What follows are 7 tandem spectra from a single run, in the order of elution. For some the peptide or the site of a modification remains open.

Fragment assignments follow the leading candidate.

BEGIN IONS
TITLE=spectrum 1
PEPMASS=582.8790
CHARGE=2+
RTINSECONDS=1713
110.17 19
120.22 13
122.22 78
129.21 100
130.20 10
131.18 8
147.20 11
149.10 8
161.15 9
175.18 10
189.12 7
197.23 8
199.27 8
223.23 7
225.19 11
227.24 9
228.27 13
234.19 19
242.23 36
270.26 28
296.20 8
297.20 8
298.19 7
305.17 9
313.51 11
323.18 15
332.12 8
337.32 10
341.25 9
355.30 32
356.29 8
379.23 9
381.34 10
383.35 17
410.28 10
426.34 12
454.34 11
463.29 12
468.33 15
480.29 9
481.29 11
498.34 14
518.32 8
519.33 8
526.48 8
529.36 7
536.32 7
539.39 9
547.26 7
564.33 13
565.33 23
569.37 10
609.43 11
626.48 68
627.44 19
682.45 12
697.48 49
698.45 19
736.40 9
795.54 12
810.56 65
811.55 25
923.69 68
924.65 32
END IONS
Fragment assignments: immonium H = 110.17; b2 or y1-H2O = 129.21; y1 = 147.20; b3 = 242.23; y3-H2O = 337.32; y3 = 355.30; y3 isotope = 356.29; y4 = 468.33; b7 = 697.48; b7 isotope = 698.45; b8 = 810.56; b8 isotope = 811.55; y8 = 923.69; y8 isotope = 924.65
Best hit: AGLTLKLLAHK
Reliability: 95%
Also possible: n/a

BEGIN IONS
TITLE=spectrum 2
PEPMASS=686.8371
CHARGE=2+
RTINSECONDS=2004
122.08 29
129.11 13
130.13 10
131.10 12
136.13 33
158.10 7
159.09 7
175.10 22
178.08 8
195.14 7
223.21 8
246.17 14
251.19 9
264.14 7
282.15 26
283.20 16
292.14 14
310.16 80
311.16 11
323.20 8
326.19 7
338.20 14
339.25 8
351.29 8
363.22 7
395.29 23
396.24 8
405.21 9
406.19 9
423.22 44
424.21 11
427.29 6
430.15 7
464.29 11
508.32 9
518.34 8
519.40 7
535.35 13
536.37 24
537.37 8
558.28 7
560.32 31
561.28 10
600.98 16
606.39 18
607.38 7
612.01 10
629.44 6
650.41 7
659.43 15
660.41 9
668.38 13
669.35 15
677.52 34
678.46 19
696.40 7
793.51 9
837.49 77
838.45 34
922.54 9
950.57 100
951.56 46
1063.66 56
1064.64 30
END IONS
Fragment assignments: y1-NH3 = 158.10; y1 = 175.10; a3 = 282.15; b3-H2O = 292.14; b3 = 310.16; y3 = 363.22; a4 = 395.29; b4-H2O = 405.21; b4 = 423.22; b4 isotope = 424.21; y4 = 464.29; a5 = 508.32; y5 = 535.35; b5 = 536.37; b5 isotope = 537.37; y11++ = 600.98; y6 = 606.39; y6 isotope = 607.38; y12++ = 629.44; y7-H2O = 659.43; a6 = 668.38; y7 = 677.52; y7 isotope = 678.46; b6 = 696.40; y8 = 837.49; y9 = 950.57; y9 isotope = 951.56; y10 = 1063.66; y10 isotope = 1064.64
Best hit: N[Deamidated]GHLLC[Carbamidomethyl]AAATSTR
Reliability: 98%
Also possible: n/a

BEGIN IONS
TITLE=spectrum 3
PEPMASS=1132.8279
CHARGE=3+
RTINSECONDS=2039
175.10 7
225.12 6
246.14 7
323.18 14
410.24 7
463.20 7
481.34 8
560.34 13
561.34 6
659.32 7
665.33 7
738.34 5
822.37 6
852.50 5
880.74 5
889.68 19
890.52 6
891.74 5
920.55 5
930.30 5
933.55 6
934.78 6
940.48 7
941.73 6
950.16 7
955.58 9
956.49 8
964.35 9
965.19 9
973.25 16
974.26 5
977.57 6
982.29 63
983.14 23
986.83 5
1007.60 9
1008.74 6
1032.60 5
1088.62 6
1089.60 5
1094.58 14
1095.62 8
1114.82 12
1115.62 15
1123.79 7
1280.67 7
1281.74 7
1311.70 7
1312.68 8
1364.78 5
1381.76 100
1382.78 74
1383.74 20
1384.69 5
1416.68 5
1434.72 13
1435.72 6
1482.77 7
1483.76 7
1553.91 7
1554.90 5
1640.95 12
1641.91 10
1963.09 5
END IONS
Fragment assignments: y1 = 175.10; b2-H2O = 225.12; y15++ = 738.34; y9-NH3 = 933.55; y10 = 1007.60; y10 isotope = 1008.74; y27++ = 1312.68; b32++ = 1553.91
Best hit: IEDVSEVAESSEN[Deamidated]SASPTSAQGPDGGC[Carbamidomethyl]TAALSDR picked at isotope +1
Reliability: 30%
Also possible: none of these [70%]

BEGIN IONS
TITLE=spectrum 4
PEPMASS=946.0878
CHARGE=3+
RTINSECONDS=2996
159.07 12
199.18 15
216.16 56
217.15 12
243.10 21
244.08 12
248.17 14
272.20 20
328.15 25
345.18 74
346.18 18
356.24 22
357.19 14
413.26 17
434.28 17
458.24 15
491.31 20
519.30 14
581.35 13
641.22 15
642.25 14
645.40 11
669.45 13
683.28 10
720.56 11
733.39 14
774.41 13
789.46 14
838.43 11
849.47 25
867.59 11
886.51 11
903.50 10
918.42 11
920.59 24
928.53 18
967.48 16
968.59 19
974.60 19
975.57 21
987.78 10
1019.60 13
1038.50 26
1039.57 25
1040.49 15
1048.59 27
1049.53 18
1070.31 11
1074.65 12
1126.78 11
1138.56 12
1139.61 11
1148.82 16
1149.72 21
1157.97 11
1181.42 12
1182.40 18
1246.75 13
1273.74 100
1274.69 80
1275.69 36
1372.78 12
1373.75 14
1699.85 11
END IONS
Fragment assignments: immonium W = 159.07; b2-NH3 = 199.18; b2 = 216.16; y2 = 248.17; b3-NH3 = 328.15; b3 = 345.18; y3 = 434.28; b4 = 458.24; y4 = 581.35; b6-NH3 = 683.28; b13++ = 720.56; y6 = 838.43; y15++ = 918.42; y7 = 967.48; y17++ = 1019.60; y8 = 1038.50; b10 = 1138.56; y21++ = 1246.75; b15 = 1699.85
Best hit: TNEIQNVAMHDGEMQ[Deamidated]VAEEQM[Oxidation]WTK
Reliability: 55%
Also possible: TNEIQNVAMHDGEMQVAEEQM[Oxidation]WTK picked at isotope +1 [25%]; none of these [20%]
A deamidated peptide is hard to tell from a heavier isotope of the unmodified one.

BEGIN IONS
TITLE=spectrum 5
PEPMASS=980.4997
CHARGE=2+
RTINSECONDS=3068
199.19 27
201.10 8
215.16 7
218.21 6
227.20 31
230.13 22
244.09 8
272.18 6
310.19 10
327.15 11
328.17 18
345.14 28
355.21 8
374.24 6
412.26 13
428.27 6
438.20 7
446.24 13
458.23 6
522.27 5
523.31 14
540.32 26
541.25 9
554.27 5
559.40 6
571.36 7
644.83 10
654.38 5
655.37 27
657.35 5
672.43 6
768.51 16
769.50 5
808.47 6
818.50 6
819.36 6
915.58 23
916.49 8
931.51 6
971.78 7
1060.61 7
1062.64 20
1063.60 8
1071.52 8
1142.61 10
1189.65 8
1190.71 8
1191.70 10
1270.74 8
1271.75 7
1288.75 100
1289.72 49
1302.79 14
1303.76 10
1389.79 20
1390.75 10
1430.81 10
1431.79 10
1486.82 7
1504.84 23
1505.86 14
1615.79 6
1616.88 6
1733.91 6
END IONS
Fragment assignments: b2 = 201.10; a3 = 244.09; b3 = 272.18; y3-H2O = 327.15; y3-NH3 = 328.17; y3 = 345.14; y4-H2O = 428.27; y4 = 446.24; b10++ = 571.36; b6 = 657.35; y6-NH3 = 672.43; y7 = 818.50; y8 = 931.51; y9 = 1060.61; y10 = 1189.65; y10 isotope = 1190.71; b11 = 1270.74; b11 isotope = 1271.75; y11 = 1302.79; y11 isotope = 1303.76; y12 = 1430.81; y12 isotope = 1431.79
Best hit: AEAEKQLEELENETGLR picked at isotope +1
Reliability: 90%
Also possible: n/a

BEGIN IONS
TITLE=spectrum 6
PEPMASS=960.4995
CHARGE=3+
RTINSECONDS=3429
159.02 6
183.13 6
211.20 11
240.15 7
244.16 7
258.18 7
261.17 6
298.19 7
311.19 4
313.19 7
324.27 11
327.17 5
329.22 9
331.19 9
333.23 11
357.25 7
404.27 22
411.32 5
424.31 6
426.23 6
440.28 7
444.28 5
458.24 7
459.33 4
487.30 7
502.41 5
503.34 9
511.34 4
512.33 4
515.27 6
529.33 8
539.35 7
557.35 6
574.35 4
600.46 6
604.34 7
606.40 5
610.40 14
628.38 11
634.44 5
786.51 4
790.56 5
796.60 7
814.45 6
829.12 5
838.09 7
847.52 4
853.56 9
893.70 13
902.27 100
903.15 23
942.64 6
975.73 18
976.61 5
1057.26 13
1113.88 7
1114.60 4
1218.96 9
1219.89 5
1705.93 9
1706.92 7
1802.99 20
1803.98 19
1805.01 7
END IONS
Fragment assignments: b2-H2O = 183.13; b3-H2O = 240.15; y2-NH3 = 244.16; b3 = 258.18; y2 = 261.17; a4 = 329.22; b5-H2O = 426.23; b5 = 444.28; y4 = 502.41; y13+++ = 503.34; y5-NH3 = 600.46; y15++ = 853.56; y16++ = 902.27; y17++ = 975.73; y18++ = 1057.26; y19++ = 1113.88; y21++ = 1218.96; y15 = 1705.93; y15 isotope = 1706.92; y16 = 1802.99; y16 isotope = 1803.98
Best hit: ISGVSPLLYFPPTTTSTTNREDQINK
Reliability: 90%
Also possible: n/a

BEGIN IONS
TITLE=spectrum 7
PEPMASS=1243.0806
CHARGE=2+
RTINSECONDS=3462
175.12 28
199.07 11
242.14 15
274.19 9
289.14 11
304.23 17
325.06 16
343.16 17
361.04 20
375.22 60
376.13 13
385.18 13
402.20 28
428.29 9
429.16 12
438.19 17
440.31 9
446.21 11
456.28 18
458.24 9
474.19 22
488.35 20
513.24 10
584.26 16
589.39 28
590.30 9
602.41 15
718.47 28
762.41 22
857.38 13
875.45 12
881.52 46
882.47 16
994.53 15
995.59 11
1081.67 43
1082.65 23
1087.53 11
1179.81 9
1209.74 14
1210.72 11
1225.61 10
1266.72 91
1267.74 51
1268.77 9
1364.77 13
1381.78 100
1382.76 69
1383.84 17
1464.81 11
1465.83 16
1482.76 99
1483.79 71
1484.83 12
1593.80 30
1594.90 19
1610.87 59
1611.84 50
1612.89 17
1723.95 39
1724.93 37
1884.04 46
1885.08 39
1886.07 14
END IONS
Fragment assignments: y1 = 175.12; y2 = 304.23; b4-H2O = 343.16; y3 = 375.22; y3 isotope = 376.13; a5 = 446.21; b5-H2O = 456.28; b5 = 474.19; y4 = 488.35; b6-H2O = 584.26; y5 = 589.39; y5 isotope = 590.30; b6 = 602.41; y6 = 718.47; b7 = 762.41; b8-H2O = 857.38; b8 = 875.45; y7 = 881.52; y7 isotope = 882.47; y8 = 994.53; y8 isotope = 995.59; y9 = 1081.67; y9 isotope = 1082.65; b10-NH3 = 1087.53; y10 = 1209.74; y10 isotope = 1210.72; y11 = 1266.72; y11 isotope = 1267.74; y12-NH3 = 1364.77; y12 = 1381.78; y12 isotope = 1382.76; y13-H2O = 1464.81; y13-NH3 = 1465.83; y13 = 1482.76; y13 isotope = 1483.79; y14-NH3 = 1593.80; y14-NH3 isotope = 1594.90; y14 = 1610.87; y14 isotope = 1611.84; y15 = 1723.95; y15 isotope = 1724.93; y16 = 1884.04; y16 isotope = 1885.08
Best hit: GSSELQC[Carbamidomethyl]LQTN[Deamidated]GQSLYETIAER
Reliability: 90%
Also possible: GSSELQC[Carbamidomethyl]LQTNGQ[Deamidated]SLYETIAER [5%]
The site of the modification is ambiguous.

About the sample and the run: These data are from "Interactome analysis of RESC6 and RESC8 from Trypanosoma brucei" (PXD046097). In terms of species, the sample is from Trypanosoma brucei. The study asks how the organizer protein RESC14 shapes protein interactions within the RNA editing substrate binding complex in Trypanosoma brucei mitochondria. RESC6 and RESC8 were TurboID-tagged in a RESC14 RNAi background, biotinylated mitochondrial proteins were pulled down with streptavidin, and the parental 29-13 cells served as the negative control. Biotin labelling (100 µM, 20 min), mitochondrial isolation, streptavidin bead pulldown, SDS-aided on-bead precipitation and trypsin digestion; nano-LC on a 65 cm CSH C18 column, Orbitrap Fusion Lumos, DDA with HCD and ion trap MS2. Recorded for this sample: strain: procyclic form 29-13; material: mitochondrial extract; extract: streptavidin pulldown of biotinylated proteins; genotype: RESC8-TurboID, RESC14 RNAi. Protease for the digest: trypsin. These are HCD spectra acquired on Orbitrap Fusion Lumos. Fragment tolerance: 0.5 m/z.